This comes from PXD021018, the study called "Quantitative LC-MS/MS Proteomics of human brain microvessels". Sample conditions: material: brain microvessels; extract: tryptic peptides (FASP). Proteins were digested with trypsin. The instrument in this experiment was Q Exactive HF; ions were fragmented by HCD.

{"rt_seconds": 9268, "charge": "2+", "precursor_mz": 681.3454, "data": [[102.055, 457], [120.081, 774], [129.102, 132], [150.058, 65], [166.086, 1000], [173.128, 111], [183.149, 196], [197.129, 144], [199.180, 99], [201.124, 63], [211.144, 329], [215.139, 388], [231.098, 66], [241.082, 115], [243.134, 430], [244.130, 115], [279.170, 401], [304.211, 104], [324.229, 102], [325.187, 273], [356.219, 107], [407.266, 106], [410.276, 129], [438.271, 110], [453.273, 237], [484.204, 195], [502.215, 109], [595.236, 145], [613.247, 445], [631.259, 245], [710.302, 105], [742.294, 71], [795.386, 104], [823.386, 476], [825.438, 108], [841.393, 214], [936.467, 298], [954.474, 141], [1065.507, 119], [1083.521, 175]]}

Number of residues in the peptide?
11 residues long.

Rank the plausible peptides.
EEDKEPLIELF (very strong)

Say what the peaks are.
y1: 166.086
imm F: 120.081
b7-H2O: 823.386
a1: 102.055
b5-H2O: 613.247
internal-IE: 243.134
y2: 279.170
internal-IE-CO: 215.139
internal-PL: 211.144
b8-H2O: 936.467
b5: 631.259
internal-EPLI: 453.273
b7: 841.393
internal-PL-CO: 183.149
b4-H2O: 484.204
b9: 1083.521
b8: 954.474
b9-H2O: 1065.507
b2-H2O: 241.082
internal-DK: 244.130
b4: 502.215
internal-LIE: 356.219
b6-H2O: 710.302
internal-PLI: 324.229
a2: 231.098